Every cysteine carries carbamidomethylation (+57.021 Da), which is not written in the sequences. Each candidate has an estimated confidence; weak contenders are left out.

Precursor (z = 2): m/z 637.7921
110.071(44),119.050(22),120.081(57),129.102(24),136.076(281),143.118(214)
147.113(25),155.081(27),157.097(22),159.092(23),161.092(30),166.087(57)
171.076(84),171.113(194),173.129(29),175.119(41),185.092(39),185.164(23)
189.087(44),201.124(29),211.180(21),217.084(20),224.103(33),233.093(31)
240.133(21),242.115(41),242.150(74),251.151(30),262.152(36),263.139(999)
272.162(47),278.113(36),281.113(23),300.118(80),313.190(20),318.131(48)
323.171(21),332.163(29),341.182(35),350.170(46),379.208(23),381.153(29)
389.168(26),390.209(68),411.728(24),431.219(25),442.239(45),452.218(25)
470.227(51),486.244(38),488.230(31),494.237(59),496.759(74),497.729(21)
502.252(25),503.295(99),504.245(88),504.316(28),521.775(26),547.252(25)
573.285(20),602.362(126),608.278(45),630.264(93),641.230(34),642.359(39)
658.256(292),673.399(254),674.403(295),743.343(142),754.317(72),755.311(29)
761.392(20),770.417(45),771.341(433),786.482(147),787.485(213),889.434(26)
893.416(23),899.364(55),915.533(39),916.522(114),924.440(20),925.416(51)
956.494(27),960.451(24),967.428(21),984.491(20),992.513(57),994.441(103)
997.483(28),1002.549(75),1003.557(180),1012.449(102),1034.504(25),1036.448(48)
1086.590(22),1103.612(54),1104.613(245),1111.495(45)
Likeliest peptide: YNDQHIPGSPF (0.99)
Calculated mass: 1273.5728 Da
Precursor error: -2.4 ppm
Matched intensity: 43%
Backbone bonds with an ion: 6 of 10
Species: Rattus norvegicus
Measured neutral mass: 1273.570 Da
Cleavage: one end was not made by the enzyme
Order not shown by the fragments: Y1-N2, D3-H5, P7-G8
Matched peaks: 110.071 imm H, 120.081 imm F, 136.076 imm Y, 166.087 y1, 224.103 internal-PGS-H2O, 242.115 internal-PGS, 263.139 y2, 278.113 b2, 332.163 y3-H2O, 350.170 y3, 379.208 internal-QHI, 381.153 internal-DQH, 494.237 internal-DQHI, 497.729 b9-H2O²⁺, 504.245 y5, 547.252 y10-H2O²⁺, 630.264 a5, 641.230 b5-NH3, 658.256 b5, 743.343 a6, 754.317 b6-NH3, 771.341 b6, 925.416 b8, 994.441 b9-H2O, 997.483 y9, 1012.449 b9

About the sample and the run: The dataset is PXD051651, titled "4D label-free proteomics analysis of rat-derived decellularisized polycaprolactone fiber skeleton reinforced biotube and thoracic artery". The sample was prepared from Rattus norvegicus. Sample conditions: material: decellularized polycaprolactone fiber reinforced biotube. The sample was digested using trypsin. MS2 spectra: HCD, acquired on Orbitrap Fusion.